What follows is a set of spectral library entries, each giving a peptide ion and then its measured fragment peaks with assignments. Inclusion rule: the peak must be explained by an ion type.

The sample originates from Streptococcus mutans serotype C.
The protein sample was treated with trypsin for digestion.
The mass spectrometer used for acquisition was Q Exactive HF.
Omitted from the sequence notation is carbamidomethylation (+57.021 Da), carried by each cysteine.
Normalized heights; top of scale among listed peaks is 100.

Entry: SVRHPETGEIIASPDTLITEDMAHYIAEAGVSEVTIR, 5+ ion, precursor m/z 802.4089
288.204 7 "y2" | 296.124 13 "int. PDT-H2O" | 314.136 11 "int. PDT" | 389.250 16 "y3" | 480.268 8 "b4" | 488.318 31 "y4" | 497.241 34 "b9²⁺" | 553.783 42 "b10²⁺"
610.327 27 "b11²⁺" | 617.363 29 "y5" | 645.843 29 "b12²⁺" | 680.357 15 "b13-H2O²⁺" | 689.359 27 "b13²⁺" | 704.393 100 "y6" | 795.404 8 "b15²⁺" | 836.919 14 "b16-H2O²⁺"
845.923 17 "b16²⁺" | 860.486 54 "y8" | 893.465 9 "b17-H2O²⁺" | 893.959 12 "b17-NH3²⁺" | 902.463 16 "b17²⁺" | 959.001 8 "b18²⁺" | 993.471 15 "b9" | 1046.507 15 "y19²⁺"
1060.549 7 "y10" | 1103.041 6 "y20²⁺" | 1106.555 18 "b10" | 1131.602 18 "y11" | 1219.648 12 "b11" | 1244.692 9 "y12" | 1290.678 13 "b12" | 1359.677 10 "y25²⁺"
1377.714 21 "b13" | 1407.733 9 "y13"
ID confidence: 99%

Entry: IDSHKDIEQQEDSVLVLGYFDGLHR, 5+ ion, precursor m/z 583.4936
201.124 22 "a2" | 213.160 44 "int. VL" | 221.093 8 "int. GY" | 229.118 10 "b2" | 233.128 9 "y4-NH3²⁺" | 240.097 13 "int. EQ-H2O" | 258.109 10 "int. EQ" | 312.177 25 "y2"
372.694 22 "y6²⁺" | 454.220 9 "y7²⁺" | 482.282 82 "y4" | 482.735 54 "y8²⁺" | 539.277 38 "y9²⁺" | 597.310 61 "y5" | 653.797 8 "b11-NH3²⁺" | 719.824 22 "b12²⁺"
744.379 99 "y6" | 754.336 28 "b13-H2O²⁺" | 754.835 29 "b13-NH3²⁺" | 763.340 27 "b13²⁺" | 803.868 21 "b14-H2O²⁺" | 809.421 7 "b7" | 812.877 21 "b14²⁺" | 907.439 10 "y7"
908.441 11 "y7 M+1" | 938.449 7 "b8" | 964.463 100 "y8" | 1066.517 7 "b9" | 1077.552 37 "y9"
ID confidence: 99%